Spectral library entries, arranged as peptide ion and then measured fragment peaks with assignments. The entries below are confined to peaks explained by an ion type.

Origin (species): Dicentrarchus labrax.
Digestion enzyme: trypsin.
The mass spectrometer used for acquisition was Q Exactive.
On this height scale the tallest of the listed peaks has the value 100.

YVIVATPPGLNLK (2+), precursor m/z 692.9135
[129.102] 11 = y1-H2O / [130.086] 3 = y1-NH3 / [136.076] 35 = Y immonium / [143.118] 5 = internal-VA-CO / [147.112] 6 = y1 /
[155.082] 3 = internal-PG / [171.113] 9 = internal-VA / [173.092] 3 = internal-AT / [185.165] 18 = internal-VI-CO / [213.160] 13 = internal-VI /
[235.144] 56 = a2 / [254.150] 7 = internal-VAT-H2O / [263.139] 71 = b2 / [272.160] 6 = internal-VAT / [284.196] 5 = internal-IVA /
[312.228] 3 = internal-VIV / [365.218] 3 = internal-PPGL / [374.239] 6 = y3 / [376.222] 29 = b3 / [385.243] 3 = internal-IVAT /
[447.263] 3 = y9-NH3^2 / [447.297] 4 = a4 / [475.291] 5 = b4 / [479.261] 5 = internal-PPGLN / [487.324] 3 = y4 /
[544.345] 3 = y5 / [592.345] 7 = internal-PPGLNL / [641.398] 17 = y6 / [721.427] 5 = y7-NH3 / [738.450] 100 = y7 /
[839.497] 24 = y8 / [892.526] 6 = y9-H2O / [910.534] 22 = y9 / [1009.604] 14 = y10 / [1122.683] 5 = y11
Chance of being right: 0.99

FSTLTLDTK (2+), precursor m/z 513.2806
[74.061] 11 = T immonium / [84.081] 12 = K-NH3 immonium / [86.097] 51 = L/I immonium / [120.081] 100 = F immonium / [129.102] 18 = y1-H2O /
[130.086] 7 = y1-NH3 / [147.113] 10 = y1 / [187.144] 13 = internal-TL-CO / [197.128] 5 = internal-TL-H2O / [207.113] 29 = a2 /
[215.139] 13 = internal-TL / [217.097] 5 = b2-H2O / [230.150] 3 = y2-H2O / [235.108] 8 = b2 / [248.160] 28 = y2 /
[298.176] 3 = internal-TLT-H2O / [316.186] 3 = internal-TLT / [318.144] 10 = b3-H2O / [330.165] 3 = internal-TLD / [363.187] 12 = y3 /
[476.272] 5 = y4 / [577.320] 15 = y5 / [690.402] 7 = y6 / [791.451] 9 = y7 / [878.480] 3 = y8
Chance of being right: 0.99